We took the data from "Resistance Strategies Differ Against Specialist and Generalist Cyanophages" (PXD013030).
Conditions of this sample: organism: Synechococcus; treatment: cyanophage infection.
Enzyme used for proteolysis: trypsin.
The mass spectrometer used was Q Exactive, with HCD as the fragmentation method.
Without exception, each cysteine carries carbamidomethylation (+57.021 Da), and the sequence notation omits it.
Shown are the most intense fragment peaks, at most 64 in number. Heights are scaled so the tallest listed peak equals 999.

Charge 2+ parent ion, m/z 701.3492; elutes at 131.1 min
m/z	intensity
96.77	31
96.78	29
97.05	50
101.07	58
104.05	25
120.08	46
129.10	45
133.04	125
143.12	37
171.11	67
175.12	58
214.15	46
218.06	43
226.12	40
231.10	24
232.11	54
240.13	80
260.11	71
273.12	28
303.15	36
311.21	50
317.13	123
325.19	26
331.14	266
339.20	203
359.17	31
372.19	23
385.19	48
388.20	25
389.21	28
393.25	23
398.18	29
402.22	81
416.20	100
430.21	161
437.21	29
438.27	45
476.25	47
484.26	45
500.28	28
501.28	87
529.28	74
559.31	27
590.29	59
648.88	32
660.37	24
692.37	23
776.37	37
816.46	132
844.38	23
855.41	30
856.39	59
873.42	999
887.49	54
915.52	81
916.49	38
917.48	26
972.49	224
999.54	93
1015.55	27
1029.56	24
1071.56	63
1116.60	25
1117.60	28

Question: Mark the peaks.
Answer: 389.21 is y4 | 476.25 is y5 +S | 590.29 is y6 +N | 776.37 is y7 +W | 873.42 is y8 +P | 437.21 is y8++ | 972.49 is y9 +V | 1071.56 is y10 +V | 171.11 is b2 +LG | 331.14 is b3 +C | 430.21 is b4 +V | 529.28 is b5 +V | 129.10 is y1-H2O | 372.19 is y4-NH3 | 855.41 is y8-H2O | 856.39 is y8-NH3 | 143.12 is a2 | 303.15 is a3 | 402.22 is a4 | 501.28 is a5 | 218.06 is internal-GC | 232.11 is internal-CV-CO | 260.11 is internal-CV | 317.13 is internal-GCV | 359.17 is internal-CVV | 398.18 is internal-PWN | 416.20 is internal-GCVV | 133.04 is Imm-C(cam)

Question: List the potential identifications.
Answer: LGCVVPWNSGANK, probability 0.99